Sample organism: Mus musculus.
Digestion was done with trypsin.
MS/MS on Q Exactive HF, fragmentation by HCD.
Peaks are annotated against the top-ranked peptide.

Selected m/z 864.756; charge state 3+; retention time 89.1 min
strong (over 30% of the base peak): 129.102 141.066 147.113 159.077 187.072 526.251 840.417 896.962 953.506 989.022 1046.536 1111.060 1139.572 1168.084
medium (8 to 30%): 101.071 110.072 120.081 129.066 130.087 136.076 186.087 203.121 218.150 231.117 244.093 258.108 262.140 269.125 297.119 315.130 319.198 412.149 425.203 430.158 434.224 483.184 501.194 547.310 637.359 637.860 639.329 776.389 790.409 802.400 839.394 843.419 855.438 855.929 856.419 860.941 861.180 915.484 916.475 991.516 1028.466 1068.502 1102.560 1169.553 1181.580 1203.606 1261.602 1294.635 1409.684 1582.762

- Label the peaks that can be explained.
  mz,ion
187.072,b2
1168.084,y20++
1046.536,y17++
896.962,y14++
989.022,y16++
953.506,y15++
526.251,y4
1139.572,y19++
147.113,y1
840.417,y13++
159.077,a2
129.102,y1-H2O
1111.060,y18++
425.203,y3
258.108,b3
1203.606,y21++
136.076,Y immonium
244.093,DAG internal
262.140,y2
776.389,y12++
915.484,y7
130.087,y1-NH3
315.130,b4
639.329,y5
802.400,y6
101.071,Q immonium
501.194,b6
839.394,b16++
297.119,b4-H2O
1294.635,y10
129.066,AG internal
186.087,AGG internal
483.184,b6-H2O

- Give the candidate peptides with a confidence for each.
  * ADAGGEDAILQTRTYDLYITYDK (0.99)

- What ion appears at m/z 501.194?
  The peak at m/z 501.194 belongs to b6, i.e. the first 6 residues (ADAGGE), charge 1+.

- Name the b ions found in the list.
  b2, b3, b4, b6 and b16.

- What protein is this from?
  Ubiquitin-like-conjugating enzyme ATG3 (Atg3, Q9CPX6), residues 186 to 208.

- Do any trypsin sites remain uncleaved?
  Yes, 1: after R13.